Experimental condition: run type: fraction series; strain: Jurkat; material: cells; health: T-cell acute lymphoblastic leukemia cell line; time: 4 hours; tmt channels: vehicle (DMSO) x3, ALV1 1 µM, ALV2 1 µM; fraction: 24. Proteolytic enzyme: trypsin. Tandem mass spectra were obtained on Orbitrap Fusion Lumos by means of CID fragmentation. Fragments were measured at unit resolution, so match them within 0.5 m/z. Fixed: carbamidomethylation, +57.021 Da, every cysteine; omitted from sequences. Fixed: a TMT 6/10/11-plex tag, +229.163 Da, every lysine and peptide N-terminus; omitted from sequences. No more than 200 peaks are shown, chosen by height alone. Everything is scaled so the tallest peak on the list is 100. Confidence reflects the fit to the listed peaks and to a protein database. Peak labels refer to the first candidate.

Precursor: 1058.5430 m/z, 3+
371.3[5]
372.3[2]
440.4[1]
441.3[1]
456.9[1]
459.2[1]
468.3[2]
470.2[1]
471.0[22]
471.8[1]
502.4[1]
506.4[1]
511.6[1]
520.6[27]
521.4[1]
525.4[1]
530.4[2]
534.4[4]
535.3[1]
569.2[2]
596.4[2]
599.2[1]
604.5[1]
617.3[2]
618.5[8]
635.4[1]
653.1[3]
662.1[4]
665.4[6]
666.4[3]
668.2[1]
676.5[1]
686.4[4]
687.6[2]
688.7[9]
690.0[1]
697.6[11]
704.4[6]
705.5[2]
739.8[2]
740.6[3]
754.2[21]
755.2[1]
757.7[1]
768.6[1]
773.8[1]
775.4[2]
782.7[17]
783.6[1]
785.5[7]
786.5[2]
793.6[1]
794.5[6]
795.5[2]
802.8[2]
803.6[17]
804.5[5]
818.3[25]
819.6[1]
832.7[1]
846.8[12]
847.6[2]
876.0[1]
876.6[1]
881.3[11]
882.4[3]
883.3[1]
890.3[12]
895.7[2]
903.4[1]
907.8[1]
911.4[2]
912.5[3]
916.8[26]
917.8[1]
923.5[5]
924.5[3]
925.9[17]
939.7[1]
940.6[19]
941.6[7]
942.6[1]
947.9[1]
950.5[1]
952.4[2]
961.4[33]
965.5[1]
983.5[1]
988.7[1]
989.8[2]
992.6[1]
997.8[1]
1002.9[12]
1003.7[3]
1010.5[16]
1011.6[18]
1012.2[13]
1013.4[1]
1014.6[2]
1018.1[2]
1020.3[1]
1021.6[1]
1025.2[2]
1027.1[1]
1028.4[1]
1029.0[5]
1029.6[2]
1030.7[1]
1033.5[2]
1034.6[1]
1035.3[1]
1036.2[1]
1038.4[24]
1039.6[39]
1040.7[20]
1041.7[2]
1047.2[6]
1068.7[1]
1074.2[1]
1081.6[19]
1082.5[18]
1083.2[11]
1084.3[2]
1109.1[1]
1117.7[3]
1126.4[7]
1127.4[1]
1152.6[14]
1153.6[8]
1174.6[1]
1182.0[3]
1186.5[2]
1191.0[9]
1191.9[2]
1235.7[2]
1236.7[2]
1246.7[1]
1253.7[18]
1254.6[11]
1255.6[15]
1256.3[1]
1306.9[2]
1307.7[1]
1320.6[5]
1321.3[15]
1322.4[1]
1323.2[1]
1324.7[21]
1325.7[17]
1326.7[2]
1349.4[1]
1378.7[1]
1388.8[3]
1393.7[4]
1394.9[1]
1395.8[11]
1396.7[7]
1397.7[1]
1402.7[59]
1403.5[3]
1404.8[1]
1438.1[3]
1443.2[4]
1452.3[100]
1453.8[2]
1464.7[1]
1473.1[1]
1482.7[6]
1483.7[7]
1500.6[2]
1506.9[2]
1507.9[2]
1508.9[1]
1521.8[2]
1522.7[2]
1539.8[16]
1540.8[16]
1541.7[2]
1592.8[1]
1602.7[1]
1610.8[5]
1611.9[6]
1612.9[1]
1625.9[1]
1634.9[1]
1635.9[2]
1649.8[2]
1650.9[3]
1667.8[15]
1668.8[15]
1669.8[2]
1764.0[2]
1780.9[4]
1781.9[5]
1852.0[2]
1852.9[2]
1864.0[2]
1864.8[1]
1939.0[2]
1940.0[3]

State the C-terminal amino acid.
Arginine (R).

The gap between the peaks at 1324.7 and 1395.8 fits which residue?
The residue matching the gap of 71.1 is alanine (A), residue mass 71.0.

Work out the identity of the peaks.
y3	371.3
b8²⁺	471.0
b9²⁺	520.6
y4	534.4
y4 M+1	535.3
b5	617.3
b12²⁺	662.1
y5	665.4
y5 M+1	666.4
b6-H2O	686.4
b6-H2O M+1	687.6
b13²⁺	697.6
b6	704.4
b6 M+1	705.5
b14²⁺	754.2
b15²⁺	782.7
b7-H2O	785.5
b7-H2O M+1	786.5
y6	794.5
y6 M+1	795.5
b7	803.6
b7 M+1	804.5
b16²⁺	818.3
b17²⁺	846.8
b18-H2O²⁺	881.3
b18²⁺	890.3
b19-H2O²⁺	916.8
y7	923.5
y7 M+1	924.5
b19²⁺	925.9
b8	940.6
b8 M+1	941.6
b20²⁺	961.4
b21-H2O²⁺	1002.9
y8	1010.5
b21²⁺	1011.6
b9	1039.6
b9 M+1	1040.7
b22²⁺	1047.2
y9	1081.6
y10	1152.6
y10 M+1	1153.6
b25²⁺	1191.0
y11	1253.7
y11 M+1	1254.6
b26²⁺	1255.6
y12	1324.7
y12 M+1	1325.7
y13	1395.8
y13 M+1	1396.7
b28²⁺	1402.7
y14	1482.7
y15	1539.8
y15 M+1	1540.8
y16	1610.8
y17-H2O	1649.8
y17-NH3	1650.9
y17	1667.8
y17 M+1	1668.8
y18	1780.9
y18 M+1	1781.9
y20	1939.0
y20 M+1	1940.0

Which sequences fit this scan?
AASASSVHVPVSALGAGSAATAASEEMYVPR
Certainty: near certain, 99%

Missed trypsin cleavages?
Missed cleavages: none.

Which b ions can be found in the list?
b5, b6, b7, b8, b9, b12, b13, b14, b15, b16, b17, b18, b19, b20, b21, b22, b25, b26 and b28.

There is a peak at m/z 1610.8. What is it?
The signal at m/z 1610.8 is annotated y16: the last 16 residues (AGSAATAASEEMYVPR), charge 1+.